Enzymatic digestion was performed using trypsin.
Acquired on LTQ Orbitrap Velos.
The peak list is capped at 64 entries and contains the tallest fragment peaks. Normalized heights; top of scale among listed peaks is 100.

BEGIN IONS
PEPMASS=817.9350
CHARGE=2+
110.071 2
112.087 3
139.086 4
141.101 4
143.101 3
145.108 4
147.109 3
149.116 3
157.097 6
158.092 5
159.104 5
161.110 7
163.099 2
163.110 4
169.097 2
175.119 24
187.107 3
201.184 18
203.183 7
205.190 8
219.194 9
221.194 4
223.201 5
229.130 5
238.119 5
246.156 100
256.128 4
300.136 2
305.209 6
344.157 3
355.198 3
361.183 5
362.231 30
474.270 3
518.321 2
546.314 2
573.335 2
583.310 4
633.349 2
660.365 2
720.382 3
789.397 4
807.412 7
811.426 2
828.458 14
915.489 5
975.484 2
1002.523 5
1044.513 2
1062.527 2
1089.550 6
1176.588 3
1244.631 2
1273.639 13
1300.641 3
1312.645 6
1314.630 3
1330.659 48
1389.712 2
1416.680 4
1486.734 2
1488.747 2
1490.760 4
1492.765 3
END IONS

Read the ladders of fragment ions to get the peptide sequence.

The 2+ precursor ion, m/z 817.9350, has neutral mass 1633.855 Da.

y series, read from the C-terminus, beginning at water plus a proton (19.018):
y1 175.119: +156.101 = R
y2 246.156: +71.037 = A
y3 361.183: +115.027 = D
y4 474.270: +113.087 = L/I
y5 573.335: +99.065 = V
y6 660.365: +87.030 = S
y8 828.458: +168.093 = a gap, perhaps A + P
y9 915.489: +87.031 = S
y10 1002.523: +87.034 = S
y11 1089.550: +87.027 = S
y12 1176.588: +87.038 = S
y13 1273.639: +97.051 = P
From the end of the y ladder to the whole peptide (MH+): 361.22 = G with the terminal +304.21

b ions: N-terminus first, starting mass one proton (1.007):
b1 362.231: +361.224 = G with the terminal +304.21
b3 546.314: +184.083 = a gap, perhaps P + S
b4 633.349: +87.035 = S
b5 720.382: +87.033 = S
b6 807.412: +87.030 = S
b? 1062.527: +255.115 = an unassigned stretch
b? 1389.712: +327.185 = an unassigned stretch
Taking water and the last b ion from MH+ leaves 227.14 = a gap, perhaps A + R, or L/I + N, or Q + V

Partial sequence: (itraq8)-GPSSSS(168.093 Da)SVLDAR. Any L could be I.

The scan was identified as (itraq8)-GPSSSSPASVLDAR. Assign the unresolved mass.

- PA: calculated 168.090, observed 168.093
Whole peptide: calculated 1633.858 Da, measured 1633.855.

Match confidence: 99%
Matched peaks: 246.156 = y2, 362.231 = b1, 175.119 = y1, 828.458 = y8, 1273.639 = y13, 807.412 = b6, 1089.550 = y11, 915.489 = y9, 158.092 = y1-NH3, 1002.523 = y10, 229.130 = y2-NH3, 238.119 = int SPA-H2O, 361.183 = y3, 583.310 = int PASVLD, 256.128 = int SPA, 789.397 = b6-H2O, 141.101 = int PA-CO, 112.087 = immonium R-NH3, 344.157 = y3-NH3, 474.270 = y4, 720.382 = b5, 355.198 = int PASV, 1176.588 = y12, 187.107 = int SV, 1062.527 = b9, 660.365 = y6, 1389.712 = b12, 811.426 = y8-NH3, 169.097 = int PA, 1044.513 = b9-H2O, 573.335 = y5, 546.314 = b3, 518.321 = a3, 633.349 = b4